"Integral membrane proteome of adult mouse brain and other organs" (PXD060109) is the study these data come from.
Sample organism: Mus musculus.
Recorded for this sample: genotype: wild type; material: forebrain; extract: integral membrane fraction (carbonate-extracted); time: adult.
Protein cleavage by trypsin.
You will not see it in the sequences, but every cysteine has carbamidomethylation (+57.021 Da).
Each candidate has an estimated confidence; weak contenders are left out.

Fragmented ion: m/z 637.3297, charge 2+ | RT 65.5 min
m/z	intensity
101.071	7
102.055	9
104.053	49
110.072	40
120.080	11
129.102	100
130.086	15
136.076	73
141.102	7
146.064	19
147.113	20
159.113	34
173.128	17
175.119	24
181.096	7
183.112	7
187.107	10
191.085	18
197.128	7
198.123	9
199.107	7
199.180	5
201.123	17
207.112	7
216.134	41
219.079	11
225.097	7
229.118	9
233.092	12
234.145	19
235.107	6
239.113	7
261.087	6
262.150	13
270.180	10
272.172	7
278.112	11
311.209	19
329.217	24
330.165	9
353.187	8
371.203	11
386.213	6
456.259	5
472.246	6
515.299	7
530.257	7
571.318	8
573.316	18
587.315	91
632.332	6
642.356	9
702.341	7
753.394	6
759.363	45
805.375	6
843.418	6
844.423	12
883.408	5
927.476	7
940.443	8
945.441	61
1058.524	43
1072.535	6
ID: SKLWGDPVESR, very high, 99%
Modifications: none | Elemental formula: C56H88N16O18 | Mass error: -1.1 ppm | From protein: SH3 and multiple ankyrin repeat domains protein 3 (Shank3, Q4ACU6) | Position in protein: 1471-1481 | Order not shown by the fragments: S1-K2, P7-E9
Interpreted peaks: {"y1": 175.119, "y2": 262.150, "y5": 587.315, "y6": 702.341, "y7": 759.363, "y8": 945.441, "y9": 1058.524, "b2": 216.134, "b3": 329.217, "b4": 515.299, "b2-H2O": 198.123, "b2-NH3": 199.107, "b3-H2O": 311.209, "Imm-E": 102.055}